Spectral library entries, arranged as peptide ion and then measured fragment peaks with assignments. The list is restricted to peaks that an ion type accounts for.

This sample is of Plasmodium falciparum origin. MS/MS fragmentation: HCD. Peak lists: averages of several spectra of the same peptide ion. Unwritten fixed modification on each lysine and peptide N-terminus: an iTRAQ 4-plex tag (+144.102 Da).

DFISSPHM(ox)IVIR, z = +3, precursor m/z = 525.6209
145.108 8 cleaved tag
158.092 6 y1-NH3
175.119 14 y1
260.137 14 b1
288.203 7 y2
360.730 9 y6-CH4SO++
379.211 4 a2
387.272 15 y3
392.729 4 y6++
407.205 17 b2
441.256 6 y7++
455.731 4 b7-H2O++
464.737 17 b7++
492.293 17 a3
500.357 47 y4
504.289 81 prec-CH4SO+++
520.290 32 b3
538.255 10 b8++
583.394 100 y5-CH4SO
589.311 23 b4-H2O
607.322 8 b4
647.393 21 y5
676.344 27 b5-H2O
694.354 14 b5
720.453 20 y6-CH4SO
773.396 7 b6-H2O
784.450 5 y6
791.407 4 b6
817.507 10 y7-CH4SO
991.571 5 y9-CH4SO
Assignment confidence: confident, 99%

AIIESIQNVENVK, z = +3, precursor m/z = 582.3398
145.108 25 cleaved tag
173.129 9 int. SI-CO
186.124 12 int. NV-CO
201.124 11 int. SI
214.120 7 int. NV
215.140 4 int. IE-CO
216.146 10 b1
226.083 13 int. EN-H2O
229.119 9 int. VE
242.151 5 int. IQ
243.110 13 int. QN
243.135 4 int. IE
244.094 14 int. EN
291.216 100 y1
301.237 5 a2
325.152 5 int. NVE-H2O
329.232 33 b2
343.162 5 int. NVE
390.285 27 y2
414.322 6 a3
442.316 30 b3
487.303 6 y3-NH3
504.329 35 y3
571.360 39 b4
615.362 16 y4-H2O
616.346 6 y4-NH3
633.371 49 y4
640.382 61 b5-H2O
658.393 52 b5
732.441 13 y5
753.467 24 b6-H2O
771.482 6 b6
846.486 15 y6
899.537 9 b7
1013.583 6 b8
Assignment confidence: confident, 99%